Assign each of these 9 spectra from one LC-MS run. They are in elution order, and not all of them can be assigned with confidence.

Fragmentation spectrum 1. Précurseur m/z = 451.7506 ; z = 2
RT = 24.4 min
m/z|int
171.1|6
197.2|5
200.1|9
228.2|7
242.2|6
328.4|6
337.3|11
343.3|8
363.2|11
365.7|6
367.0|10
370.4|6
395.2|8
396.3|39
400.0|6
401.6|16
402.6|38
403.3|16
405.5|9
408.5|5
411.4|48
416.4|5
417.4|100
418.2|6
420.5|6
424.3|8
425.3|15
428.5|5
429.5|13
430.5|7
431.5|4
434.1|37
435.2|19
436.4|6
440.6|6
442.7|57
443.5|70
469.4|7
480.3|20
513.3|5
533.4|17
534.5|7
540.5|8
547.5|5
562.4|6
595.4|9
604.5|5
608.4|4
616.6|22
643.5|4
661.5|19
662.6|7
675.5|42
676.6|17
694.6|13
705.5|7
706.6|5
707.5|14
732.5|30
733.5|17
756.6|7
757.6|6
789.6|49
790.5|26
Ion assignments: 242.2 is b3 | 363.2 is y3 | 367.0 is y7(2+) | 370.4 is b4 | 416.4 is y4-18 | 434.1 is y4 | 442.7 is precursor-18(2+) | 469.4 is b5 | 533.4 is y5 | 534.5 is y5 M+1 | 540.5 is b6 | 643.5 is y6-18 | 661.5 is y6 | 662.6 is y6 M+1 | 732.5 is y7 | 733.5 is y7 M+1 | 756.6 is b8 | 789.6 is y8 | 790.5 is y8 M+1
Peptide: IGAQVASEK
Confidence in the match: 99%
Competing matches: none close
Theoretical neutral mass: 901.4869 Da

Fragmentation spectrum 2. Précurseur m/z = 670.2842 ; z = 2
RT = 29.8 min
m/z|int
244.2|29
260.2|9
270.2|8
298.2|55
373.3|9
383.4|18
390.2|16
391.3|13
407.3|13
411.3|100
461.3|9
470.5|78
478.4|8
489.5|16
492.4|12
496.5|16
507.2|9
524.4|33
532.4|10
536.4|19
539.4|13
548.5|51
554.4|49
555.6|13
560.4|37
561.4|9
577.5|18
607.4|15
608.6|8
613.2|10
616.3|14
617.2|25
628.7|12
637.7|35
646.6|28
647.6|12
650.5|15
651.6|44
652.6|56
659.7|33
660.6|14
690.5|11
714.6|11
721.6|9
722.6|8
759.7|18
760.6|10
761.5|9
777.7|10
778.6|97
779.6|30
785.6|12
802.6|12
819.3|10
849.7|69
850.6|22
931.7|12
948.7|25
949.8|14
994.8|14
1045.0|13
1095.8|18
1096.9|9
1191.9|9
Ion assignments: 244.2 is y2-18 | 492.4 is y4 | 548.5 is y10(2+)
Peptide: DETGC[Carbamidomethyl]DAVMVSR
Confidence in the match: 40%
Competing matches: none close

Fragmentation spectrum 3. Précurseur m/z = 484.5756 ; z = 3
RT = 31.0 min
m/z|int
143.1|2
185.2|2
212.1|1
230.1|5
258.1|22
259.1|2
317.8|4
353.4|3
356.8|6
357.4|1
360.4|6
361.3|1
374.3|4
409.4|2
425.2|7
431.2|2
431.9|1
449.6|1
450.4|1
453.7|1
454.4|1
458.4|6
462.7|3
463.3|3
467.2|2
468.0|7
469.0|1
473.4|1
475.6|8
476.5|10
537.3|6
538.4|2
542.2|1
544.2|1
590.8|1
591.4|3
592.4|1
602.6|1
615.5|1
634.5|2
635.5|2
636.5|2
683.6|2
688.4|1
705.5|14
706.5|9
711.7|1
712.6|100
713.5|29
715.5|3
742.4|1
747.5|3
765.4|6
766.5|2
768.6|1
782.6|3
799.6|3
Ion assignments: 317.8 is b6(2+) | 353.4 is y6(2+) | 374.3 is b7(2+) | 476.5 is y4 | 537.3 is b5 | 538.4 is b5 M+1 | 591.4 is y5 | 634.5 is b6 | 705.5 is y6 | 747.5 is b7
Peptide: [Carbamidomethyl]-DVHGAPLNDDITK
Confidence in the match: 55%
Competing matches: D[Carbamidomethyl]VHGAPLNDDITK (prob. 10%); DVH[Carbamidomethyl]GAPLNDDITK (prob. 5%)

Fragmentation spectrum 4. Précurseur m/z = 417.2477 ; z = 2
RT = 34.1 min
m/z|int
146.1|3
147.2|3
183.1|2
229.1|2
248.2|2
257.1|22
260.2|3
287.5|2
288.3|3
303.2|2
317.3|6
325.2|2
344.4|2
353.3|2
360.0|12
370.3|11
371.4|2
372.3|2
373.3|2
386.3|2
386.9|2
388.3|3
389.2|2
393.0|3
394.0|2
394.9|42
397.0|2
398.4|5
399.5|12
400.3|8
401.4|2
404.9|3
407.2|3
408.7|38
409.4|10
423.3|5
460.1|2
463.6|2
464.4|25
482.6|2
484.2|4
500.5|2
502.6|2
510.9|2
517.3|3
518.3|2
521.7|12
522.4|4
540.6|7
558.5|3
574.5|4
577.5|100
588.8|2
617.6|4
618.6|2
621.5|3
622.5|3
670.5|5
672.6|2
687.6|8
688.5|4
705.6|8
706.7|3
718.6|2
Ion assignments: 147.2 is y1 | 257.1 is b2 | 260.2 is y2 | 317.3 is y3 | 370.3 is b3 | 371.4 is b3 M+1 | 408.7 is precursor-18(2+) | 464.4 is y4 | 517.3 is b4 | 518.3 is b4 M+1 | 574.5 is b5 | 577.5 is y5 | 670.5 is b6-17 | 705.6 is y6 | 706.7 is y6 M+1
Peptide: [Carbamidomethyl]-AQIFGIK
Confidence in the match: 85%
Competing matches: none close
Theoretical neutral mass: 832.4807 Da

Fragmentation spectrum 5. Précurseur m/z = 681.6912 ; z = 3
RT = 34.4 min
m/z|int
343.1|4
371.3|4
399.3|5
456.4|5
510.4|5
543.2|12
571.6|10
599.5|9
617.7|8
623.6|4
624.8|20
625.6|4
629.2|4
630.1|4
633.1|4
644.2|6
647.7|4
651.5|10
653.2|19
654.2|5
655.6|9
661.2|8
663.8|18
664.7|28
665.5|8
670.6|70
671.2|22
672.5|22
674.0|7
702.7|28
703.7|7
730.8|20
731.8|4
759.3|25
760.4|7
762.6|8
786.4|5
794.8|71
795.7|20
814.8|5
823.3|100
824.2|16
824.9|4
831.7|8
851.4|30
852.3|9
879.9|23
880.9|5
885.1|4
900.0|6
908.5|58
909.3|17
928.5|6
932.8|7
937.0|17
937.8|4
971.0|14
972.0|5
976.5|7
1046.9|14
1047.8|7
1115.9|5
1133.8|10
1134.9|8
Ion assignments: 343.1 is b3 | 456.4 is b4 | 543.2 is y10(2+) | 624.8 is y11(2+) | 674.0 is y12(2+) | 730.8 is y13(2+) or b13(2+) | 794.8 is y14(2+) | 851.4 is y15(2+) | 908.5 is y16(2+)
Peptide: [Carbamidomethyl]-GNNIQIVYGGEQEAIKPR
Confidence in the match: 15%
Competing matches: GNNIQIVYGGE[Carbamidomethyl]QEAIKPR (prob. 10%); GNNIQIVYGGEQE[Carbamidomethyl]AIKPR (prob. 10%)

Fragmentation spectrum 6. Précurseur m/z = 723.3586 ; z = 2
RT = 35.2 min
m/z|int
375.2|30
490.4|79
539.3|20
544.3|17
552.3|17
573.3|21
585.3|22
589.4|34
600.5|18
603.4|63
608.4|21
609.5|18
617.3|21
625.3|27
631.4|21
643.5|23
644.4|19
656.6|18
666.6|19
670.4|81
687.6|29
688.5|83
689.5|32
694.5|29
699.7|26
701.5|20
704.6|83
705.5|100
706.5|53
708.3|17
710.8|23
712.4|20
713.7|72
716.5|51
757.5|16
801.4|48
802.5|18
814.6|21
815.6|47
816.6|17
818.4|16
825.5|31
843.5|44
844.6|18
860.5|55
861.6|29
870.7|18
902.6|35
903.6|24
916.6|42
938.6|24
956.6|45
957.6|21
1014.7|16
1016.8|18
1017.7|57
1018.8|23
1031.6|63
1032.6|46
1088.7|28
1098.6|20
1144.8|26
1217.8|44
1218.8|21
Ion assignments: 375.2 is y3 | 490.4 is y4 | 544.3 is b5 | 603.4 is y5 | 631.4 is b6 | 712.4 is b7-18 | 716.5 is y6 | 815.6 is y7 | 816.6 is y7 M+1 | 825.5 is b8-18 | 843.5 is b8 | 844.6 is b8 M+1 | 902.6 is y8 | 903.6 is y8 M+1 | 938.6 is b9-18 | 956.6 is b9 | 957.6 is b9 M+1 | 1017.7 is y9 | 1018.8 is y9 M+1 | 1088.7 is y10 | 1217.8 is y11 | 1218.8 is y11 M+1
Peptide: IDEADSVLIDEAR
Confidence in the match: 99%
Competing matches: none close
Theoretical neutral mass: 1444.7046 Da

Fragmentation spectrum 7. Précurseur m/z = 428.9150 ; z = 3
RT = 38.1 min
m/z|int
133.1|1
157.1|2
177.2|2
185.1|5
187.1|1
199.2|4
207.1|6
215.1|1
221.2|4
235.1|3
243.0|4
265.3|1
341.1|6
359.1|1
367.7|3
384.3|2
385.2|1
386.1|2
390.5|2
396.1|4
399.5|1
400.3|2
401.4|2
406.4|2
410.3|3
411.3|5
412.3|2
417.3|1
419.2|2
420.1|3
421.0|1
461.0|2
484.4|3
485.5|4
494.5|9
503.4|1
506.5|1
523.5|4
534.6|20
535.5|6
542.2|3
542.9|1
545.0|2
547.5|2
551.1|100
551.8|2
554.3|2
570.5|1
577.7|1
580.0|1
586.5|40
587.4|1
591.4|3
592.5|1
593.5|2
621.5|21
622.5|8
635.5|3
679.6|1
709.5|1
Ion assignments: nothing assigned
Peptide: not identified

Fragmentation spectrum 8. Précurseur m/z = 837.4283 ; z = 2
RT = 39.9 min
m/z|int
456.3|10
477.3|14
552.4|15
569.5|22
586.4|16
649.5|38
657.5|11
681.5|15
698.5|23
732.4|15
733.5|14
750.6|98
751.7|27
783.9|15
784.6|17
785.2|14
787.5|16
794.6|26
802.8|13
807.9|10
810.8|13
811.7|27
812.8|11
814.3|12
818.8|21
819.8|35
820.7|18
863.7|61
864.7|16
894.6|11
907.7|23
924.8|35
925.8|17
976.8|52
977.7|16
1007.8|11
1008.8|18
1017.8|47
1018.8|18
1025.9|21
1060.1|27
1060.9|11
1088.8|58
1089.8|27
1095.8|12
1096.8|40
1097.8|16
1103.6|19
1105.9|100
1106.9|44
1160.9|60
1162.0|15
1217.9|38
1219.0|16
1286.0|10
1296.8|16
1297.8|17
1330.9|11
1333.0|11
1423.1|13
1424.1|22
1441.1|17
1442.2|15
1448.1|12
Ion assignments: 586.4 is b5 | 657.5 is b6 | 787.5 is y7 | 1017.8 is y9 | 1018.8 is y9 M+1 | 1088.8 is y10 | 1089.8 is y10 M+1 | 1217.9 is y11 | 1219.0 is y11 M+1 | 1286.0 is b12 | 1330.9 is y12
Peptide: DDILEAN[Deamidated]DLSVVIEK
Confidence in the match: 40%
Competing matches: none close

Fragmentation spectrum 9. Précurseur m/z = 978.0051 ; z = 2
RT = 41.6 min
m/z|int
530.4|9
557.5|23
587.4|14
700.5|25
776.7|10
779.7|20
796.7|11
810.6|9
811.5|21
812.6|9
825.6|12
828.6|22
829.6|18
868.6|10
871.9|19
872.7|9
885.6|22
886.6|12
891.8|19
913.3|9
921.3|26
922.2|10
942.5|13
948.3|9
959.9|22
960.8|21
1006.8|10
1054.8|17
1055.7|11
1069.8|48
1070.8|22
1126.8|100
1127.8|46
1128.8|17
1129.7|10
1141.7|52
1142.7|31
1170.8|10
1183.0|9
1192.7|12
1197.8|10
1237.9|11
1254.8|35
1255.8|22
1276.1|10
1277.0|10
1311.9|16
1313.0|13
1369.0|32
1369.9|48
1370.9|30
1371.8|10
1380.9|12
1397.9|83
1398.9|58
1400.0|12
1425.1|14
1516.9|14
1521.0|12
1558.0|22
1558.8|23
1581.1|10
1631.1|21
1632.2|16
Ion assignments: 557.5 is b5 or y5 | 1170.8 is y10 | 1192.7 is b10-18 | 1380.9 is y12-18 or b12-18 | 1558.8 is y13
Peptide: LVIAC[Carbamidomethyl]PMYN[Deamidated]FSTPVTLK
Confidence in the match: 40%
Competing matches: none close

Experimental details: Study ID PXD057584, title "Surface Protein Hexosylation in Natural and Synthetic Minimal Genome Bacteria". The study covers Mycoplasmoides genitalium G37 and Mycoplasma mycoides subsp. capri str. GM12. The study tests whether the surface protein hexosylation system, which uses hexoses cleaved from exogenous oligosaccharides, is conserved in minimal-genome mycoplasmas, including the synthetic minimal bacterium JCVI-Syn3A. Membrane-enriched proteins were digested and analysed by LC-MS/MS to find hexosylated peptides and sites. Digestion protease: trypsin. Instrument | LTQ Orbitrap Velos Pro. Low-resolution MS/MS; allow 0.5 m/z on fragment masses.